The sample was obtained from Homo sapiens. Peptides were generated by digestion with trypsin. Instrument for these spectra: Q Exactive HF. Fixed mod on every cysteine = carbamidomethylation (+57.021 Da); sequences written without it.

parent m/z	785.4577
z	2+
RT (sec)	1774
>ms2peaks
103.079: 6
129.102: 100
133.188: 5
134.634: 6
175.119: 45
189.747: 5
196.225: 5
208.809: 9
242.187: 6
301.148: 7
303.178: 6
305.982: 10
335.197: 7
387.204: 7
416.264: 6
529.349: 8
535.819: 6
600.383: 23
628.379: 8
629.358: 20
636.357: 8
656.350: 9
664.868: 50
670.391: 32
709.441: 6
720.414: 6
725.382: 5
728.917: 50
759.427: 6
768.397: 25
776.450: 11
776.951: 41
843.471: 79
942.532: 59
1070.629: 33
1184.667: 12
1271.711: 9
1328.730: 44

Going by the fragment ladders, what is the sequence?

For precursor m/z 785.4577 and charge 2+: neutral mass 1568.901 Da.

With water plus a proton (19.018) as the starting point, the y ladder from the C-terminus reads:
y1 175.119: +156.101 = R
y2 303.178: +128.059 = Q
y3 416.264: +113.086 = L/I
y4 529.349: +113.085 = L/I
y5 600.383: +71.034 = A
y7 843.471: +243.088 = a gap that could be D + Q, or E + N, or G + W
y8 942.532: +99.061 = V
y9 1070.629: +128.097 = K
y10 1184.667: +114.038 = N
y11 1271.711: +87.044 = S
y12 1328.730: +57.019 = G
Difference between MH+ and the last y ion: 241.18 = a gap that could be K + L/I

b ions, from the N-terminus, starting at a proton (1.007):
b2 242.187: +241.180 = a gap that could be K + L/I
b 628.379: +386.192 = a stretch that the mass alone does not identify

These singly charged ions give only part of the sequence: [gap 241.180]GSNKV[gap 243.088]ALLQR. L stands for leucine or isoleucine, which have the same mass.

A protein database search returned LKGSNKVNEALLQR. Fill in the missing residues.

- LK: calculated 241.179, observed 241.180
- NE: calculated 243.086, observed 243.088
Its calculated mass is 1568.900 Da, and the precursor gives 1568.901.

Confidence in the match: 99%
Peak assignments:
175.119	y1
242.187	b2
303.178	y2
416.264	y3
529.349	y4
535.819	y9(2+)
600.383	y5
628.379	b6
636.357	y11(2+)
656.350	y12-17(2+)
664.868	y12(2+)
709.441	b7-18
728.917	y13(2+)
776.450	precursor-18(2+)
776.951	precursor-17(2+)
843.471	y7
942.532	y8
1070.629	y9
1184.667	y10
1271.711	y11
1328.730	y12